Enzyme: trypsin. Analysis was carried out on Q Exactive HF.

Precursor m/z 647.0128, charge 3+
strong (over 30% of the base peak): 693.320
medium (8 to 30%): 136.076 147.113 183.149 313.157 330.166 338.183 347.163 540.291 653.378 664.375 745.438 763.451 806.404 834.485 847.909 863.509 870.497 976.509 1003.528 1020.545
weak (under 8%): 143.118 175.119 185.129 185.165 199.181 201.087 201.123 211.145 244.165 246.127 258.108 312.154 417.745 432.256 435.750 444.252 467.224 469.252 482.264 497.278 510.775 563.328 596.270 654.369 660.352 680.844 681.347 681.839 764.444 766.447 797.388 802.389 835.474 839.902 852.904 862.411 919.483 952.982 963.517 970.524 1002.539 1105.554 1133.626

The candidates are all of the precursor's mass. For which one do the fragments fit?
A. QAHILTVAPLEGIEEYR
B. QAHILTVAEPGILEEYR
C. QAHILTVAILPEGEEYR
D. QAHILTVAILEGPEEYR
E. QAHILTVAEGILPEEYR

It's E: QAHILTVAEGILPEEYR. Ion matches (b and y): 10 for A, 13 for B, 10 for C, 12 for D and 20 for E.

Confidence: almost certain
Peak assignments: 136.08 (imm Y), 175.12 (y1), 183.15 (internal LP-CO), 201.09 (internal AE), 201.12 (internal TV), 211.15 (internal LP), 258.11 (internal AEG), 338.18 (y2), 347.16 (y5++), 417.75 (b8++), 467.22 (y3), 482.26 (b9++), 510.78 (b10++), 563.33 (b5), 596.27 (y4), 664.38 (b6), 693.32 (y5), 745.44 (b7-H2O), 763.45 (b7), 806.40 (y6), 834.49 (b8), 919.48 (y7), 963.52 (b9), 976.51 (y8), 1002.54 (b10-H2O), 1003.53 (b10-NH3), 1020.55 (b10), 1105.55 (y9), 1133.63 (b11)